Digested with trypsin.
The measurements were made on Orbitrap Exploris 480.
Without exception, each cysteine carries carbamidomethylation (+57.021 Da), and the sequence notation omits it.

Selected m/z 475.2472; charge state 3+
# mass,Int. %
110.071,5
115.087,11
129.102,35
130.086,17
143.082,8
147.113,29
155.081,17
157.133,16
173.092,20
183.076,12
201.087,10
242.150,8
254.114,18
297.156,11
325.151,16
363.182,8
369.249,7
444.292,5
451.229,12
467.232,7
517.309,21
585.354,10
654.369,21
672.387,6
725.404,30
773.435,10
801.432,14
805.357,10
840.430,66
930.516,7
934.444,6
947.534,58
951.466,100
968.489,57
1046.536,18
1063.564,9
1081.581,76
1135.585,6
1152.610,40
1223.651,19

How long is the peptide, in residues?
Residue count: 14.

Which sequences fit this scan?
  EAAALQDAHNAGKK [very high]

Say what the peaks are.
{"y9-NH3": 951.466, "y10": 1081.581, "y8": 840.430, "y9": 968.489, "y11": 1152.610, "y1-H2O": 129.102, "y7": 725.404, "y1": 147.113, "y6": 654.369, "y5": 517.309, "a2": 173.092, "y12": 1223.651, "b3-H2O": 254.114, "y1-NH3": 130.086, "b4-H2O": 325.151, "b2-H2O": 183.076, "internal-AA-CO": 115.087, "b2": 201.087, "y10-H2O": 1063.564, "internal-LQ": 242.150, "internal-AA": 143.082, "y11-NH3": 1135.585, "imm(H)": 110.071}

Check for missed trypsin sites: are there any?
The count is 1, after K13.

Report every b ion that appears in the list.
b2.

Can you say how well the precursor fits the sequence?
The computed m/z is 475.2478; the error is therefore -1.2 ppm.

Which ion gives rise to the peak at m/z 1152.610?
Ion y11 is the peak at m/z 1152.610: the last 11 residues (ALQDAHNAGKK), charge 1+.